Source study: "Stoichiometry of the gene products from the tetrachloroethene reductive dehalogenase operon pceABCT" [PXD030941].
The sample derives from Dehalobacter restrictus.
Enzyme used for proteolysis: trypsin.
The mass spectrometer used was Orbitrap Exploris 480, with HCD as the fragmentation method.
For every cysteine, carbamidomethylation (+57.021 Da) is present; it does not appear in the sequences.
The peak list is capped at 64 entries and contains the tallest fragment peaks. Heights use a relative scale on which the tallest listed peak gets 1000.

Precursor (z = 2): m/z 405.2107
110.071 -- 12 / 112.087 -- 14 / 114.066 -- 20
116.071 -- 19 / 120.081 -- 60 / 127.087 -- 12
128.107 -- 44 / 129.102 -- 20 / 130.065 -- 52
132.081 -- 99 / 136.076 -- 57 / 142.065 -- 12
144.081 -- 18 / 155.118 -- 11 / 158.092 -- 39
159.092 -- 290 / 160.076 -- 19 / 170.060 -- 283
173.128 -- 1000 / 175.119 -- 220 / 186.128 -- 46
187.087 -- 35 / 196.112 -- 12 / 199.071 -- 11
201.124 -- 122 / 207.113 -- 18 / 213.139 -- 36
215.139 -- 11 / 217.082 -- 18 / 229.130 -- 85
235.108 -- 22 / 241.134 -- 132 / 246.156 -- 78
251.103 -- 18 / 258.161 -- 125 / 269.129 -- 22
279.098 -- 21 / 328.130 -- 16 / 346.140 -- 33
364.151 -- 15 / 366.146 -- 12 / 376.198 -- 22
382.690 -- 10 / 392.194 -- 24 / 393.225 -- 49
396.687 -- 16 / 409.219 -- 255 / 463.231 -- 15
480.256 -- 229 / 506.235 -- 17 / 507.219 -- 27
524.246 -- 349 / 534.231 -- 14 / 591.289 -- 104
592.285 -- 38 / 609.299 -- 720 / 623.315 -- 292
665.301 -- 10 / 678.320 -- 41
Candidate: SIESFAR 99%
Molecular formula: C35H56N10O12 | Theoretical neutral mass: 808.4079 Da | Mass error: -1.3 ppm | Matched intensity: 53% | Backbone bonds with an ion: 5 of 6 | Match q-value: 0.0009 | From protein: Isocitrate dehydrogenase [NADP] (GQ588_09790, A0A857DJC6) | Protein's organism: Dehalobacter restrictus
What each peak is: {"a2": 173.128, "y5": 609.299, "y4": 480.256, "y1": 175.119, "b2": 201.124, "y5-H2O": 591.289, "y2-NH3": 229.130, "y2": 246.156, "Imm-F": 120.081, "y3": 393.225, "y1-NH3": 158.092, "internal ESF-H2O": 346.140, "internal SF": 235.108, "y3-NH3": 376.198, "internal SF-CO": 207.113, "internal ES": 217.082, "internal ESF": 364.151, "y4-NH3": 463.231, "Imm-R-NH3": 112.087, "internal ES-H2O": 199.071}